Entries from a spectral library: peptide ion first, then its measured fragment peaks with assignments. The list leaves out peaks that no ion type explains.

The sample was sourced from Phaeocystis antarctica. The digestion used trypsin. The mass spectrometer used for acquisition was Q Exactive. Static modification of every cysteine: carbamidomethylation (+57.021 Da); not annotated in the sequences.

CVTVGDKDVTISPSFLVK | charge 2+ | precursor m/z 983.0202
147.113 60 y1
232.111 91 a2
246.180 23 y2
260.105 89 b2
343.143 64 b3-H2O
359.267 21 y3
361.154 100 b3
442.213 23 b4-H2O
445.246 23 internal-PSFL
638.310 23 b12(2+)
690.415 84 y6
721.347 22 b14-H2O(2+)
777.448 51 y7
802.951 20 y15(2+)
853.470 24 y16(2+)
875.400 22 b8
991.583 31 y9
1188.582 68 b11
1205.668 53 y11
1333.775 27 y12
1505.826 78 y14
Chance of being right: 99%